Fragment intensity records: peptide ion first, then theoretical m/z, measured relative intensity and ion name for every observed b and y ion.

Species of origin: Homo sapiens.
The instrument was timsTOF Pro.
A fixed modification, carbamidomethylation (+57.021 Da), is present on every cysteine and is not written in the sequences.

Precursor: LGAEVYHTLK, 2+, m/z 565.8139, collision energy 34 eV
242.150 29 b3
260.197 17 y2
361.245 42 y3
371.193 14 b4
470.261 23 b5
498.303 72 y4
633.324 4 b6
661.367 100 y5
760.435 73 y6
770.383 16 b7
871.431 21 b8
889.478 38 y7
960.515 30 y8
984.515 14 b9
1017.536 29 y9

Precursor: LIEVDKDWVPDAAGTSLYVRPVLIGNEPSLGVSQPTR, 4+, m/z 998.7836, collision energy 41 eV
227.175 22 b2
356.218 18 b3
373.219 36 y3
407.221 35 b7^2
455.286 30 b4
501.278 6 y4
521.288 100 y10^2
549.795 55 b9^2
570.313 36 b5
585.809 38 y11^2
588.310 46 y5
642.831 50 y12^2
655.835 18 b11^2
687.378 25 y6
691.354 42 b12^2
698.408 5 b6
726.872 22 b13^2
727.884 38 y14^2
744.400 66 y7
755.383 14 b14^2
784.426 36 y15^2
805.907 25 b15^2
813.435 29 b7
849.423 11 b16^2
857.484 59 y8
882.486 24 y17^2
905.965 25 b17^2
944.516 6 y9
960.537 29 y18^2
999.515 65 b8
1010.071 35 y19^2
1041.569 64 y10
1091.603 38 y20^2
1098.583 56 b9
1115.081 36 b20^2
1148.145 23 y21^2
1163.608 39 b21^2
1170.611 13 y11
1191.661 26 y22^2
1195.636 38 b10
1213.142 23 b22^2
1242.184 12 y23^2
1269.684 39 b23^2
1270.695 40 y24^2
1306.214 15 y25^2
1326.226 12 b24^2
1341.676 24 y13
1341.732 19 y26^2
1354.737 23 b25^2
1381.700 21 b12
1411.758 26 b26^2
1447.772 10 y28^2
1476.279 23 b27^2
1653.374 18 b31^2

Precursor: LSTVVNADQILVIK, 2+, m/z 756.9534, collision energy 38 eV
260.197 37 y2
302.171 30 b3
359.265 16 y3
401.239 51 b4
472.349 47 y4
500.308 48 b5
585.433 43 y5
685.388 33 b7
713.492 92 y6
828.519 62 y7
899.556 33 y8
1013.599 100 y9
1112.667 43 y10
1154.642 6 b11
1211.736 7 y11
1253.710 18 b12
1312.783 6 y12
1399.816 11 y13

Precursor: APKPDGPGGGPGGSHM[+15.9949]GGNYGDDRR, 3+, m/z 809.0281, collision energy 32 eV
297.192 48 b3
331.220 43 y2
446.247 28 y3
578.744 100 y10^2
720.367 50 b8
777.389 21 b9
932.905 38 b21^2
958.906 48 y20^2
990.419 92 b22^2
1016.420 39 y21^2
1047.932 78 b23^2
1064.946 58 y22^2
1591.667 9 y15

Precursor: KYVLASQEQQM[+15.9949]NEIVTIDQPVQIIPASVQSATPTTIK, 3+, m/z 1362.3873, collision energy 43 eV
462.292 28 y4
504.318 77 b4
559.345 75 y5
575.355 20 b5
650.859 44 y13^2
660.393 43 y6
763.943 35 y15^2
818.462 21 y8
827.972 51 y16^2
839.909 62 b14^2
889.443 51 b15^2
919.488 24 b8
926.033 100 y18^2
939.967 35 b16^2
946.520 10 y9
990.062 58 y19^2
1054.022 73 b18^2
1118.052 68 b19^2
1154.642 53 y22^2
1204.176 46 y23^2
1216.112 21 b21^2
1280.142 36 b22^2
1300.711 44 y13
1322.641 24 b11
1393.226 62 b24^2
1413.795 28 y14

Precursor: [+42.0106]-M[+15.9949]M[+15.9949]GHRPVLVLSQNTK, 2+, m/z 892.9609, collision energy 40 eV
362.203 66 y3
490.262 60 y4
531.169 91 b4
577.294 75 y5
687.270 43 b5
690.378 73 y6
784.323 100 b6
789.446 29 y7
883.391 71 b7
996.475 25 b8
1098.652 55 y10
1208.628 34 b10
1295.660 13 b11
1423.719 11 b12

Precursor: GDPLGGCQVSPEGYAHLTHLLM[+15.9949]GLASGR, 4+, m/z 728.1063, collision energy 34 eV
270.108 45 b3
383.193 51 b4
390.210 77 y4
440.214 89 b5
467.263 61 y9^2
497.235 51 b6
503.294 20 y5
560.315 50 y6
642.858 100 y12^2
657.266 22 b7
707.350 32 y7
711.388 58 y13^2
746.906 52 y14^2
785.325 10 b8
820.435 36 y8
921.470 12 y17^2
933.519 10 y9
969.996 53 y18^2
1013.512 11 y19^2
1063.047 59 y20^2
1127.076 31 y21^2

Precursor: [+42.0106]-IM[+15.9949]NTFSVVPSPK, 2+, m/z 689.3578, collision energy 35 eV
244.166 46 y2
303.137 80 b2
331.198 38 y3
417.180 39 b3
428.250 100 y4
518.228 24 b4
527.319 31 y5
626.387 35 y6
665.296 34 b5
713.419 54 y7
752.328 9 b6
860.488 67 y8
961.535 7 y9
1075.578 9 y10

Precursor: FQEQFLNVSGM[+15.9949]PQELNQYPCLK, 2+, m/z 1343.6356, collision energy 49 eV
405.177 100 b3
517.280 71 y4
680.344 14 y5
793.388 69 b6
1006.499 34 b8
1035.529 31 y8
1093.531 57 b9
1164.572 64 y9
1297.588 36 b11
1593.740 36 y13

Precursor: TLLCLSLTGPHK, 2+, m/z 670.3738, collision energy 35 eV
215.139 33 b2
284.172 20 y2
328.223 27 b3
381.224 31 y3
438.246 76 y4
488.254 15 b4
539.294 33 y5
601.338 13 b5
652.378 36 y6
688.370 10 b6
739.410 100 y7
852.494 54 y8
1012.524 29 y9
1125.609 29 y10
1193.635 3 b11

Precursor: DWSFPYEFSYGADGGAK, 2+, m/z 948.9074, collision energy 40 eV
302.114 96 b2
332.193 50 y4
389.146 91 b3
447.220 64 y5
518.257 39 y6
536.214 32 b4
575.278 31 y7
633.267 33 b5
738.342 39 y8
825.374 56 y9
925.373 7 b7
972.442 70 y10
1101.485 22 y11
1264.548 32 y12
1361.601 100 y13
1508.669 15 y14